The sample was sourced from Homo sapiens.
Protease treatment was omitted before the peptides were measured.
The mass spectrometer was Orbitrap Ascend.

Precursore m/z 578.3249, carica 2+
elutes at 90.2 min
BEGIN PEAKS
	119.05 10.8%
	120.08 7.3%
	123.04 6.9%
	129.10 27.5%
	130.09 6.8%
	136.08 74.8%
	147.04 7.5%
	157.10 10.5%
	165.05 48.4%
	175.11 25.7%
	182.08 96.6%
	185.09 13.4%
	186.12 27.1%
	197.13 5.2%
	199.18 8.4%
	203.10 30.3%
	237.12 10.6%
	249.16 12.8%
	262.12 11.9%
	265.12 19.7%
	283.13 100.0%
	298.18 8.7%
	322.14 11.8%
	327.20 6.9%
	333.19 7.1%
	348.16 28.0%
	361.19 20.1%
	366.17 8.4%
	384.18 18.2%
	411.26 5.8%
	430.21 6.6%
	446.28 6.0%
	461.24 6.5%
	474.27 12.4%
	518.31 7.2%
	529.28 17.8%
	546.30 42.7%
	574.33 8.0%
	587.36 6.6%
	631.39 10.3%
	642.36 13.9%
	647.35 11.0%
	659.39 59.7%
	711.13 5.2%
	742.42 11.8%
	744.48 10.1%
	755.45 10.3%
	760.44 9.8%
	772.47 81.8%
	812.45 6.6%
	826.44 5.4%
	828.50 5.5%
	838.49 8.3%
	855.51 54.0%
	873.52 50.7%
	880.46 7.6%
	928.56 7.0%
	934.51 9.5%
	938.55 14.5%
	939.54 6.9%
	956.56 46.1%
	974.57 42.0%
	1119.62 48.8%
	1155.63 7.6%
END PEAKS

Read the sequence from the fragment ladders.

The precursor ion at m/z 578.3249 carries charge 2+, so its neutral mass is 1154.635 Da.

y ladder as read from the C-terminus, with water plus a proton (19.018) as the base:
y1 182.08: +163.06 = Y
y2 283.13: +101.05 = T
y3 384.18: +101.05 = T
From the end of the y ladder to the whole peptide (MH+): 771.46 = a gap (residues unknown)

b series, read from the N-terminus, starting from a proton (1.007):
b2 186.12: +185.11 = a gap consistent with G + K
b3 333.19: +147.07 = F
b5 546.30: +213.11 = a gap consistent with G + R, or N + V
b6 659.39: +113.09 = L/I
b7 772.47: +113.08 = L/I
b8 873.52: +101.05 = T
b9 974.57: +101.05 = T
Delta (MH+ - H2O - last b): 163.06 = Y

Combined: {185.11}F{213.11}LLTTY. These steps give only the mass of each gap. L stands for leucine or isoleucine, which have the same mass.

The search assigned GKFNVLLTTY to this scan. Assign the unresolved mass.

Gap 185.11 -> GK (185.116)
Gap 213.11 -> NV (213.111)
Its calculated mass is 1154.634 Da, and the precursor gives 1154.635.

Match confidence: 99%
What each peak is:
ion	m/z
imm F	120.08
imm Y	136.08
internal TT-28	175.11
y1	182.08
internal TT-18	185.09
b2	186.12
internal TT	203.10
internal FN	262.12
y2-18	265.12
y2	283.13
internal NVL	327.20
b3	333.19
internal FNV	361.19
y3-18	366.17
y3	384.18
b4-17	430.21
internal FNVL	474.27
a5	518.31
b5-17	529.28
b5	546.30
a6	631.39
b6-17	642.36
b6	659.39
a7	744.48
b7-17	755.45
b7	772.47
b8-18	855.51
b8	873.52
b9-18	956.56
b9	974.57